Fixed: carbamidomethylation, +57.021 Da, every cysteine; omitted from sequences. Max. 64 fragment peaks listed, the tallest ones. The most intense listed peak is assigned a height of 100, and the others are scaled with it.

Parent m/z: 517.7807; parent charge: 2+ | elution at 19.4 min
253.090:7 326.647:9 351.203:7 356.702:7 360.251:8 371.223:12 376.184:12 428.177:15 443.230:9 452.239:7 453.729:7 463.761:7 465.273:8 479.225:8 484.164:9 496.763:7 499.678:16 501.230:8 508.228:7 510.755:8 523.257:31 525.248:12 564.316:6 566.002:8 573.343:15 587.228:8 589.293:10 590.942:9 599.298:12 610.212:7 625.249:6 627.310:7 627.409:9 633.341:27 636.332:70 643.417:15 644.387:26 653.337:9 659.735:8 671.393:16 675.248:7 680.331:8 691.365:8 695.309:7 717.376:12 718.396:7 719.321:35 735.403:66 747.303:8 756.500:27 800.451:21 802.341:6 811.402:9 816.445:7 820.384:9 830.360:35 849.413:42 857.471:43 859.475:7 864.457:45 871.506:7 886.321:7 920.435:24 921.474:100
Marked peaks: y8-H2O++ 452.24 | y4+ 523.26 | y5+ 636.33 | y6+ 735.40 | y7-CH4SO+ 800.45 | y8-CH4SO+ 857.47 | y7+ 864.46 | y8+ 921.47
Best candidate: LGEVIM[+15.9949]QTK (prob. 99%)
Modified residues: oxidation on M6; Formula: C44H79N11O15S; Theoretical neutral mass: 1033.5478 Da; Mass error: -0.9 ppm; Backbone bonds with an ion: 5 of 8; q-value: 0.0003; Source protein: Ribonucleoside-diphosphate reductase, alpha chain (BKM63_19655, A0A1J7BNB6); Location: 112-120; Taxon: Flavobacterium johnsoniae

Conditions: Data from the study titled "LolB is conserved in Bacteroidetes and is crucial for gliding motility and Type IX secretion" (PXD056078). The sample under study is from Flavobacterium johnsoniae. The peptides result from digestion with trypsin. The data come from timsTOF Pro.